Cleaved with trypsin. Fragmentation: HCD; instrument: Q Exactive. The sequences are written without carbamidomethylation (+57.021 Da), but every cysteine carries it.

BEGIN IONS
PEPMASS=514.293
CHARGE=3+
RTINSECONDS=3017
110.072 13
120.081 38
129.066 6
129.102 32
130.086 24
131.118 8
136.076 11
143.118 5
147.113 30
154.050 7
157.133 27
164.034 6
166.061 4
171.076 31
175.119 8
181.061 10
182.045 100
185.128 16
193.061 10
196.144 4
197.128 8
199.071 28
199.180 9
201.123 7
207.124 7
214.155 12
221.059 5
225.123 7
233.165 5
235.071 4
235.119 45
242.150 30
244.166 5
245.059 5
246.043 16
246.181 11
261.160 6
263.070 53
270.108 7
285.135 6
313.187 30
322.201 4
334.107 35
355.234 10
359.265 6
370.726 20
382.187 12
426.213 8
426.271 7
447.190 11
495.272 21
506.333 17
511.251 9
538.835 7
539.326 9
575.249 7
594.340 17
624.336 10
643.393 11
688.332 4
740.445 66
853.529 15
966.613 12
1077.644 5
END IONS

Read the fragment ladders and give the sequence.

The 3+ precursor ion, m/z 514.293, has neutral mass 1539.857 Da.

y series, read from the C-terminus, beginning at water plus a proton (19.018):
y1 147.113: +128.095 = K
y2 246.181: +99.068 = V
y3 359.265: +113.084 = L/I
y4 506.333: +147.068 = F
y5 643.393: +137.060 = H
y6 740.445: +97.052 = P
y7 853.529: +113.084 = L/I
y8 966.613: +113.084 = L/I
Beyond the last y ion, up to the whole peptide (MH+): 574.25 = a gap (residues unknown)

b series, reading in from the N-terminus, initial value a proton (1.007):
b2 263.070: +262.063 = perhaps D + M(+15.99), or M + M (order unknown)
b3 334.107: +71.037 = A
b4 447.190: +113.083 = L/I
b5 575.249: +128.059 = Q
b6 688.332: +113.083 = L/I

That gives {262.063}ALQLLPHFLVK; these steps do not settle the rest. L stands for leucine or isoleucine, which have the same mass.

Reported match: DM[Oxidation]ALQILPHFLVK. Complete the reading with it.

- DM[Oxidation]: calculated 262.062, observed 262.063
Whole peptide: calculated 1539.848 Da, measured 1539.857.

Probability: 0.99
Peaks accounted for: [(147.113, "y_1"), (246.181, "y_2"), (359.265, "y_3"), (506.333, "y_4"), (643.393, "y_5"), (322.201, "y_5²⁺"), (740.445, "y_6"), (370.726, "y_6²⁺"), (853.529, "y_7"), (966.613, "y_8"), (263.070, "b_2"), (334.107, "b_3"), (447.190, "b_4"), (575.249, "b_5"), (688.332, "b_6"), (129.102, "y_1-H2O"), (130.086, "y_1-NH3"), (1077.644, "y_9-NH3"), (539.326, "y_9-NH3²⁺"), (199.071, "b_2-CH4SO"), (245.059, "b_2-H2O"), (270.108, "b_3-CH4SO"), (511.251, "b_5-CH4SO"), (624.336, "b_6-CH4SO"), (235.071, "a_2"), (313.187, "int ALQ"), (355.234, "int LQI"), (382.187, "int PHF"), (426.271, "int ALQI"), (495.272, "int LPHF"), (594.340, "int PHFLV"), (110.072, "H immonium"), (120.081, "F immonium")]